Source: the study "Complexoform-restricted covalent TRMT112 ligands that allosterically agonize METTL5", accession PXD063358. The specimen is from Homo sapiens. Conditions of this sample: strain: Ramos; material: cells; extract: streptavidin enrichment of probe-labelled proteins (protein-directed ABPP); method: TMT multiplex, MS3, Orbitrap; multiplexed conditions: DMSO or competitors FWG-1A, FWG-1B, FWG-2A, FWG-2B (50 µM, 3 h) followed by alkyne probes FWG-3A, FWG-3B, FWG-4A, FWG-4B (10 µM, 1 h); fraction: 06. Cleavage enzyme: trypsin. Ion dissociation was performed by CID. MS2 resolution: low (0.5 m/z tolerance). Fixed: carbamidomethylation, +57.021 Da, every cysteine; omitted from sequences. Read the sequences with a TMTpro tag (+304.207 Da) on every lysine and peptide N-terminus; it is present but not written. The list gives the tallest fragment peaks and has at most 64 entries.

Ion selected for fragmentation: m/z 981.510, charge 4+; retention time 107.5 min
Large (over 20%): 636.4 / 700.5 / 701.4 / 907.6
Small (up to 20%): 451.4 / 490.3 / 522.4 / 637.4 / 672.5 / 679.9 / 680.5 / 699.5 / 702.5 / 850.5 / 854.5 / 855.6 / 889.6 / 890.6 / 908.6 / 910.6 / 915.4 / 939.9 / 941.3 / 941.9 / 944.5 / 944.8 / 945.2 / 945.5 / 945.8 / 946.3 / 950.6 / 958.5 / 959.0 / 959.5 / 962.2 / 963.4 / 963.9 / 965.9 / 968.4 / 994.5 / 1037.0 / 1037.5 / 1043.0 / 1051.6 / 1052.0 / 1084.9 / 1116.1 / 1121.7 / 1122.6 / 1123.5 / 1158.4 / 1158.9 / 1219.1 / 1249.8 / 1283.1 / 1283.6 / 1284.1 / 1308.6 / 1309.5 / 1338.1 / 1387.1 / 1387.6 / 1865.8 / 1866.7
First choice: GGAPLPGPGLQGEEEQGEGDQQEPQLLGTINAK (prob. 90%)
Modifications: only the fixed ones
Molecular formula: C156[13C]14H274N42[15N]4O59
Intensity explained: 55%
Bond coverage: 15 of 32
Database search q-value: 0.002
Protein: Microtubule cross-linking factor 1 (MTCL1, Q9Y4B5)
Location: 846-878
Taxon: Homo sapiens
Measured neutral mass: 3922.011 Da
Ions assigned: 451.4 y_1; 490.3 b_3; 522.4 y_2; 636.4 y_3; 637.4 y_3 M+1; 672.5 a_5; 679.9 y_10 2+; 700.5 b_5; 701.4 b_5 M+1; 850.5 y_5; 854.5 b_7; 855.6 b_7 M+1; 889.6 y_6-H2O; 890.6 y_6-NH3; 907.6 y_6; 908.6 y_6 M+1; 939.9 b_17 2+; 958.5 y_15 2+; 1051.6 y_17 2+; 1121.7 b_10; 1249.8 b_11; 1283.6 b_23 2+; 1309.5 y_21 2+